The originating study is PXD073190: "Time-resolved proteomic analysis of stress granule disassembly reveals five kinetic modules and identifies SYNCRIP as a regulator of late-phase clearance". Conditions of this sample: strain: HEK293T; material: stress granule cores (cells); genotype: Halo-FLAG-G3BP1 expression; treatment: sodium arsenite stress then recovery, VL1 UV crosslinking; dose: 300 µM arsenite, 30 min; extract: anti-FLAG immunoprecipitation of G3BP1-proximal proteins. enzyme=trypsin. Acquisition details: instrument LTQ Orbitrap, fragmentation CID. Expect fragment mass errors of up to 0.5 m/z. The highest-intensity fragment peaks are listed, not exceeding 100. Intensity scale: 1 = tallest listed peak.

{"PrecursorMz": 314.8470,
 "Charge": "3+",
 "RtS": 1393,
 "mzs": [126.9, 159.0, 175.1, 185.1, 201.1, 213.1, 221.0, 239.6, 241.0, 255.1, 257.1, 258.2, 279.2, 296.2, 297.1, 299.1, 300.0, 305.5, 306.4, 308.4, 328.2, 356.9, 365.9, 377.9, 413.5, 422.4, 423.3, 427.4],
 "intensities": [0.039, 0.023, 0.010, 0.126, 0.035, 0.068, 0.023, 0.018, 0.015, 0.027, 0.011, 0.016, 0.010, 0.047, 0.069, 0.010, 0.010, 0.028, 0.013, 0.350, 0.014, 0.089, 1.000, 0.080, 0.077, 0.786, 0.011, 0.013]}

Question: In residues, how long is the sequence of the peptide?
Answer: 7 residues.

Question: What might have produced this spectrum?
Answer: {"VLDHFRR": "very strong"}

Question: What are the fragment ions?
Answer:
- 365.9: y5++
- 422.4: y6++
- 308.4: y4++
- 185.1: a2
- 356.9: y5-H2O++
- 213.1: b2